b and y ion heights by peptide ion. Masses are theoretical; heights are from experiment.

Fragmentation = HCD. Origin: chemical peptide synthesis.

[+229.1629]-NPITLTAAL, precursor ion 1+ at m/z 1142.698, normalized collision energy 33
344.213(100) (b1)
655.398(84) (b4)
554.350(64) (b3)
869.529(55) (b6)
768.482(53) (b5)
940.567(33) (b7)
1011.604(29) (b8)
441.266(27) (b2)
799.492(5) (y8)

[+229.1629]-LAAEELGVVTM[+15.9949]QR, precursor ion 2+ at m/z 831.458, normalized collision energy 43
343.254(100) (b1)
414.291(78) (b2)
743.414(73) (b5)
175.119(72) (y1)
913.519(54) (b7)
614.371(53) (b4)
485.328(43) (b3)
856.498(29) (b6)
303.178(27) (y2)
1012.588(13) (b8)
1111.656(3) (b9)

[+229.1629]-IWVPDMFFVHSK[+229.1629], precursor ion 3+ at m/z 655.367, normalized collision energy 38
463.308(100) (y2)
600.367(70) (y3)
628.402(63) (b3)
300.687(53) (y3++)
840.482(43) (b5)
529.334(31) (b2)
376.276(30) (y1)
971.522(27) (b6)
343.254(22) (b1)
699.435(21) (y4)
1118.591(16) (b7)
846.503(9) (y5)
350.221(7) (y4++)
1265.659(6) (b8)
423.755(5) (y5++)
668.850(5) (y9++)
562.810(4) (y7++)
497.290(3) (y6++)
1336.692(3) (y9)
1364.727(3) (b9)
993.572(2) (y6)

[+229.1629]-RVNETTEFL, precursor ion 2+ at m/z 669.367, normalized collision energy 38
530.285(100) (b7++)
279.170(25) (y2)
1059.563(23) (b7)
465.764(20) (b6++)
603.819(20) (b8++)
415.240(13) (b5++)
364.716(11) (b4++)
132.102(9) (y1)
930.521(6) (b6)
386.271(5) (b1)
728.425(5) (b4)
829.473(3) (b5)
599.383(2) (b3)
1206.632(2) (b8)
485.340(1) (b2)

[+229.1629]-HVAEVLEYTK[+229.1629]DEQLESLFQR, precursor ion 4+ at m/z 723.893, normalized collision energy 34
333.692(100) (b4++)
383.226(94) (b5++)
666.377(87) (b4)
765.446(86) (b5)
943.497(71) (y13++)
1008.018(64) (y14++)
650.362(47) (y5)
779.405(46) (y6)
861.965(41) (y12++)
892.489(36) (y7)
1064.560(35) (y15++)
466.298(30) (b2)
504.290(30) (b7++)
811.441(30) (y11++)
537.335(29) (b3)
1007.572(27) (b7)
367.229(26) (b1)
439.768(25) (b6++)
269.171(13) (b3++)
878.530(13) (b6)
450.246(12) (y3)
175.119(11) (y1)
872.488(11) (b11++)
1264.617(9) (y10)

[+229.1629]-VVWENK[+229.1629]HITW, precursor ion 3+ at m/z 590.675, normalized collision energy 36
607.869(100) (b6++)
676.398(38) (b7++)
428.307(11) (b2)
614.386(11) (b3)
743.429(10) (b4)
306.145(7) (y2)
329.239(6) (b1)
205.097(5) (y1)
857.472(4) (b5)
732.940(3) (b8++)
556.288(1) (y4)

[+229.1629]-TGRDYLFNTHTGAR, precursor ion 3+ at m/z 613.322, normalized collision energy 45
642.332(100) (y6)
175.119(66) (y1)
330.187(38) (b4++)
404.225(26) (y4)
598.817(24) (b8++)
541.284(19) (y5)
756.375(16) (y7)
903.443(16) (y8)
303.178(15) (y3)
541.795(11) (b7++)
272.674(10) (b3++)
331.218(10) (b1)
468.261(10) (b6++)
388.239(9) (b2)
411.719(8) (b5++)
1179.591(8) (y10)
649.341(7) (b9++)
1016.527(7) (y9)
659.367(6) (b4)
246.156(4) (y2)
271.146(4) (y5++)
321.670(4) (y6++)
832.423(4) (b13++)
544.340(3) (b3)
822.431(3) (b5)
935.515(3) (b6)
1082.583(3) (b7)
1196.626(3) (b8)
1294.617(3) (y11)
590.299(2) (y10++)
754.374(1) (y13++)

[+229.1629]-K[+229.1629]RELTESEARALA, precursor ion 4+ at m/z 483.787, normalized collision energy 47
501.314(100) (y5)
430.277(54) (y4)
717.389(48) (y7)
248.515(38) (b2+++)
294.218(33) (b1++)
405.920(31) (b6+++)
291.529(29) (b3+++)
608.377(29) (b6++)
434.931(27) (b7+++)
630.357(27) (y6)
716.414(27) (b8++)
436.790(25) (b3++)
203.139(21) (y2)
477.945(21) (b8+++)
372.268(15) (b2++)
846.432(15) (y8)
651.893(12) (b7++)
362.906(10) (b5+++)
493.332(8) (b4++)
501.624(8) (b9+++)
543.855(8) (b5++)
947.479(8) (y9)
329.223(6) (b4+++)
553.658(6) (b10+++)
751.933(6) (b9++)

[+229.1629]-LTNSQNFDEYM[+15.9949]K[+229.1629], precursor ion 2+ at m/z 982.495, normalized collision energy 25
1149.574(100) (b8)
815.417(83) (y4)
343.254(58) (b1)
376.276(45) (y1)
1278.616(34) (b9)
558.345(31) (b3)
773.435(30) (b5)
444.302(28) (b2)
686.374(27) (y3)
1621.737(26) (y11)
887.478(22) (b6)
645.377(20) (b4)
1191.555(20) (y7)
1441.680(20) (b10)
523.311(19) (y2)
930.444(18) (y5)
1034.547(17) (b7)
1077.512(15) (y6)
1520.689(15) (y10)
1406.646(14) (y9)
1588.715(13) (b11)
1319.614(10) (y8)

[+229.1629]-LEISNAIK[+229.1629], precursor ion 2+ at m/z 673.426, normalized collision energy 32
472.297(100) (b2)
376.276(94) (y1)
761.472(78) (y5)
1003.599(61) (y7)
857.493(60) (b6)
343.254(58) (b1)
874.556(53) (y6)
970.577(49) (b7)
585.381(47) (b3)
489.360(35) (y2)
560.397(29) (y3)
674.440(29) (y4)
786.456(29) (b5)
672.413(28) (b4)

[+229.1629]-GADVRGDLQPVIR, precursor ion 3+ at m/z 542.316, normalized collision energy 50
473.256(100) (b3)
175.119(74) (y1)
450.740(33) (b7++)
358.229(23) (b2)
484.324(20) (y4)
669.372(17) (b11++)
287.192(15) (b1)
572.324(12) (b4)
288.203(11) (y2)
725.467(11) (y6)
507.283(6) (b8++)
571.312(6) (b9++)
897.515(6) (y8)
387.271(4) (y3)
612.383(3) (y5)
364.716(2) (b5++)
576.846(2) (y10++)
900.474(2) (b7)

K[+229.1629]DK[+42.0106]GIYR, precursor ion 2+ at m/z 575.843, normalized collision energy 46
678.393(100) (y5)
175.119(91) (y1)
700.419(59) (b4)
473.292(50) (b2)
643.398(19) (b3)
338.182(14) (y2)
508.288(10) (y4)
813.503(10) (b5)
350.713(5) (b4++)
793.420(5) (y6)
451.266(3) (y3)

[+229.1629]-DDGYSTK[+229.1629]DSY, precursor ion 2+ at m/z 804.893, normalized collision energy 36
670.840(100) (b8++)
460.224(77) (b2)
1149.562(53) (y8)
345.197(31) (b1)
929.478(28) (y6)
1264.589(25) (y9)
680.309(22) (b4)
714.356(18) (b9++)
517.246(17) (b3)
842.446(16) (y5)
741.398(15) (y4)
767.341(15) (b5)
868.389(14) (b6)
613.327(11) (b7++)
1092.541(7) (y7)

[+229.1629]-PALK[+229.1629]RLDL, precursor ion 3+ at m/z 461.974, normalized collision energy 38
398.260(100) (b2)
434.805(91) (b4++)
247.129(23) (y2)
132.102(19) (y1)
511.344(16) (b3)
529.350(14) (y7++)
493.832(7) (y6++)
437.290(5) (y5++)
327.223(2) (b1)
516.314(2) (y4)
873.572(2) (y5)